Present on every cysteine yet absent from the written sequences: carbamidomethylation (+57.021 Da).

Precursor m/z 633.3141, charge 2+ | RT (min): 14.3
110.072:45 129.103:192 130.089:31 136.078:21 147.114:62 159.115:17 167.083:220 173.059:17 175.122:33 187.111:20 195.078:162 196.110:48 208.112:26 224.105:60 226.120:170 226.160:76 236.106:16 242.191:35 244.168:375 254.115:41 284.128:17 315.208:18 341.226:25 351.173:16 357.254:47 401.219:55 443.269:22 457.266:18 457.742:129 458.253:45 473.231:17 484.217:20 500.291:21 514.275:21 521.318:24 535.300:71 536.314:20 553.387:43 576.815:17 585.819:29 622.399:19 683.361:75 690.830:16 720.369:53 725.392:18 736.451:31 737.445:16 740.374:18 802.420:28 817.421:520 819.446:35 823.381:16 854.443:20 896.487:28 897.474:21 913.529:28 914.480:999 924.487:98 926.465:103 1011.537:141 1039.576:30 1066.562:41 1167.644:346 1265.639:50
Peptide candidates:
1. KLS[+79.9663]GDLEAGAPK [highly likely, 90%]
Modified residues: phosphorylation on S3 | Bond coverage: 5 of 11 | Species: Mus musculus | Precursor neutral mass: 1264.614 Da | Order not shown by the fragments: K1-L2, S3-E7, A8-G9
Peak assignments: y1-H2O at 129.103, y1-NH3 at 130.089, y1 at 147.114, y2-H2O at 226.160, b2 at 242.191, y2 at 244.168, y3 at 315.208, y5 at 443.269, b7-H3PO4 at 725.392, b7 at 823.381, b10-H3PO4 at 924.487, precursor at 1265.639

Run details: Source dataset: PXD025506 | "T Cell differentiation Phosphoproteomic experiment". The sample material stems from Mus musculus. The digest was prepared with trypsin. The mass spectrometer used for acquisition was Q Exactive HF.